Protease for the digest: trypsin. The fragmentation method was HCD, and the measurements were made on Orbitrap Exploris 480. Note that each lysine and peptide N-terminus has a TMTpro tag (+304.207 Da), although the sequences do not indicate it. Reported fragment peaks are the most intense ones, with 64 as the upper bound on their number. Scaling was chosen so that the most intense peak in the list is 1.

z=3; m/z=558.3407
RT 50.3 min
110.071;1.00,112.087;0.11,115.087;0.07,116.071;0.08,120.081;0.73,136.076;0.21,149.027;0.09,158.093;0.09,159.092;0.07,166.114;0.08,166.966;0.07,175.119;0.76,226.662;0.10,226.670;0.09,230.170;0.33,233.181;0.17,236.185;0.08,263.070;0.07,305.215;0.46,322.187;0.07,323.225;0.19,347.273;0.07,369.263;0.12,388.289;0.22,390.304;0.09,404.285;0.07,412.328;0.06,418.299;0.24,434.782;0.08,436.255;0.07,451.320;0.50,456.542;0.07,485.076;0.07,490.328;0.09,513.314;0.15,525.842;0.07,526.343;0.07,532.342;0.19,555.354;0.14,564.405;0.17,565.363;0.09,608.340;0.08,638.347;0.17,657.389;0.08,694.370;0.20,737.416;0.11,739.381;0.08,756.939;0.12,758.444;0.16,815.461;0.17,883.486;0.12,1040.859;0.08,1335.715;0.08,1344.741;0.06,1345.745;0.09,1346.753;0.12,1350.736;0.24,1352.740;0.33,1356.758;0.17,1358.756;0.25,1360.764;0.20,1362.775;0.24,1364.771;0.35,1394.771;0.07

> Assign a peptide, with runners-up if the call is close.
IKEALGFMR, probability 90%

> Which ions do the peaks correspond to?
175.12,y1
694.37,y6
418.30,b1
490.33,b3^2+
525.84,b4^2+
158.09,y1-17
390.30,a1
112.09,imm. R-17
120.08,imm. F
305.22,tag ion
526.34,b4^2+ isotope